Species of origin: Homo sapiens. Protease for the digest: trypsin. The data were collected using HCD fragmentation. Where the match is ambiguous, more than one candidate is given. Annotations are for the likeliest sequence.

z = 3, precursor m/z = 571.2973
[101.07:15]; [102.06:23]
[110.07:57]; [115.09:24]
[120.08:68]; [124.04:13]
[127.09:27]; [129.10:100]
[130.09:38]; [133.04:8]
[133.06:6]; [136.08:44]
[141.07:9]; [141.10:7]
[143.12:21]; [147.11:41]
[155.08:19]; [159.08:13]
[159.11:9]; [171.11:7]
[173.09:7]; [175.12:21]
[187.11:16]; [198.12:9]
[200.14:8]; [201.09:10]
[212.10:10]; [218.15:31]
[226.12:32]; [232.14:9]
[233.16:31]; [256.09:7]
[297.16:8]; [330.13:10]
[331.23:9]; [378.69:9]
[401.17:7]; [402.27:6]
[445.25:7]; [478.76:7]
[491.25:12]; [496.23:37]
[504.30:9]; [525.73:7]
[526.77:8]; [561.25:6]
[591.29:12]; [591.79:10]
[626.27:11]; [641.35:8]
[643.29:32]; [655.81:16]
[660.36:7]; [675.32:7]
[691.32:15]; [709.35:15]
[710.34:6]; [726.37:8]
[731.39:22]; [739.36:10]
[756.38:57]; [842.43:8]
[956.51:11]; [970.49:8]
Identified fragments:
y1+ +K	147.11
y2+ +A	218.15
y3+ +L	331.23
y4+ +A	402.27
y6+ +EE	660.36
y7+ +A	731.39
y9+ +PQ	956.51
y9++	478.76
y13++	726.37
b4+	504.30
b5+ +H	641.35
b6+ +D	756.38
b6++	378.69
b8++ +PQ	491.25
b9++ +A	526.77
b10++ +E	591.29
b11++ +E	655.81
b12++ +A	691.32
y1-H2O+	129.10
y1-NH3+	130.09
y2-H2O+	200.14
y8-NH3+	842.43
b6-NH3+	739.36
a2+	233.16
int. AE-CO	173.09
int. PQ-CO	198.12
int. AE	201.09
int. PQ	226.12
int. PQA	297.16
int. AEE	330.13
int. AEEA	401.17
int. SRHD	496.23
imm(Q)	101.07
imm(E)	102.06
imm(H)	110.07
imm(F)	120.08
First choice: LFSRHDPQAEEALAK, 99%
Calculated monoisotopic mass: 1710.8689 Da
Intensity explained: 67%